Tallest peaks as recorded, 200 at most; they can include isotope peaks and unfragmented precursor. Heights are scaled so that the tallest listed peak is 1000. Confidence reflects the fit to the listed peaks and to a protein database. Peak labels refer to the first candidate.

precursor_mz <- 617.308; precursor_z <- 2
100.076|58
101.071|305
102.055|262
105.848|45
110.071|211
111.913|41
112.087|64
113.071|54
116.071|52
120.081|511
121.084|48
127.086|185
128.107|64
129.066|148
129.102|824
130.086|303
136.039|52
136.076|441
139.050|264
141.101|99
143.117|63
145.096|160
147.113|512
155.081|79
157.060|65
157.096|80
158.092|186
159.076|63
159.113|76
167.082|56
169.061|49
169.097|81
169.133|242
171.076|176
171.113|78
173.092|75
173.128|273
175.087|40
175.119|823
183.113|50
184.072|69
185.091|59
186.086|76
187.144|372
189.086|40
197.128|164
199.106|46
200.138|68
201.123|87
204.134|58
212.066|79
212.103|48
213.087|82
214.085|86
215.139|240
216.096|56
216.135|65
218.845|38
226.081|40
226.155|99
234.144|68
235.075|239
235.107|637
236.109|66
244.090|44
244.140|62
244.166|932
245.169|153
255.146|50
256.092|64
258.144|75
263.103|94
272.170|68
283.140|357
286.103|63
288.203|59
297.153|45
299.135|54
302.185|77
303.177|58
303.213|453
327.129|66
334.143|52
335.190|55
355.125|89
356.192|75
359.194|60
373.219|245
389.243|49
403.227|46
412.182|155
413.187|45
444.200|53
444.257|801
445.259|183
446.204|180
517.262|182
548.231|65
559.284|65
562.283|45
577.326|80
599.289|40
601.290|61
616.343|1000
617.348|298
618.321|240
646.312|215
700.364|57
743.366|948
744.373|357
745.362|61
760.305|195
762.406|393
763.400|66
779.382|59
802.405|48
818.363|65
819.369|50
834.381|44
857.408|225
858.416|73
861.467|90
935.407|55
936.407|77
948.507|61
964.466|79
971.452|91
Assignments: 147.11 is y1 | 244.17 is y2 | 359.19 is y3 | 517.26 is y5 | 779.38 is y7 | 964.47 is y9 | 173.09 is b2 | 129.10 is y1-H2O | 130.09 is y1-NH3 | 226.16 is y2-H2O | 155.08 is b2-H2O | 857.41 is b9-H2O | 145.10 is a2 | 101.07 is imm(Q) | 136.08 is imm(Y) | 245.17 is y2 13C | 858.42 is b9-H2O 13C
Hits:
#1 ATPGQYVASDPK (near certain, 99%)
Modifications: none | Chemical formula: C54H84N14O19 | Share of listed intensity explained: 22% | Backbone bonds with an ion: 7 of 11 | Source protein: Cleavage/polyadenylation specificity factor A subunit N-terminal domain-containing protein (PTTT1_LOCUS1815, A0A8J9X0R6) | Location: 157-168 | Protein's organism: Phaeodactylum tricornutum | Stretches of unproven order: A1-T2, G4-Q5, Y6-V7, A8-S9
Probable co-eluting peptide: DFNNPSDAPTR, charge 2, m/z 617.28; its peaks: 175.12 is y1 | 263.10 is b2 | 373.22 is y3 | 444.26 is y4 | 559.28 is y5 | 646.31 is y6 | 743.37 is y7 | 971.45 is y9

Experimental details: Biological source: Phaeodactylum tricornutum. Experimental condition: strain: Pt1 CCMP2561; material: cells; time: 7 days. Proteolysis was carried out with trypsin. Measured on Q Exactive HF (HCD).